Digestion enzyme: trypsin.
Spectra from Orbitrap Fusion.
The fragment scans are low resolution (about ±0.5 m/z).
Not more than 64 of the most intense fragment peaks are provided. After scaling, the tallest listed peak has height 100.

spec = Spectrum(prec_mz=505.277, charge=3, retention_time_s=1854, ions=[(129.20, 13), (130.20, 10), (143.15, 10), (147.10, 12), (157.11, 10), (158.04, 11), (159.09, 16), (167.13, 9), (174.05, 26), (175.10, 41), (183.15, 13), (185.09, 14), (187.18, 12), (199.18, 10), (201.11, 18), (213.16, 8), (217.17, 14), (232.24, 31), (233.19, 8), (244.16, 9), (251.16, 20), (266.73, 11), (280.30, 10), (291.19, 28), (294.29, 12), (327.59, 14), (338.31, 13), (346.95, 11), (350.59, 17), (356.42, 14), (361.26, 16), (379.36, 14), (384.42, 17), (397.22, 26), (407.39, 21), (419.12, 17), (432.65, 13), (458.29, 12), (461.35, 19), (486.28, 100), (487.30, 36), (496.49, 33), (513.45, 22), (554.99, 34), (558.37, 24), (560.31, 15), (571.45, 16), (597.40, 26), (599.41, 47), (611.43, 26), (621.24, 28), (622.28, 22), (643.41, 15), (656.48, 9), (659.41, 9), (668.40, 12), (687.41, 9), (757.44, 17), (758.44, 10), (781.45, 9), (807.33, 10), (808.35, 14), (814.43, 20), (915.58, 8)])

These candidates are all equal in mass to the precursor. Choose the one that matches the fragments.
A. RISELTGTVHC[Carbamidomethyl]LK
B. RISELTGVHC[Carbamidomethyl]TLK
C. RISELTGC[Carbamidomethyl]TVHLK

C, that is, RISELTGC[Carbamidomethyl]TVHLK. Matched b and y ions by option: 12 for A, 12 for B and 15 for C.

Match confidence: 99%
Explained peaks: 486.28 (b4); 599.41 (b5); 487.30 (b4 isotope); 496.49 (y4); 397.22 (y3); 597.40 (y5); 814.43 (y7); 757.44 (y6 or b7); 379.36 (y6++ or b7++); 129.20 (a1 or y1-H2O); 458.29 (y8++ or a4); 147.10 (y1); 199.18 (y3++); 915.58 (y8)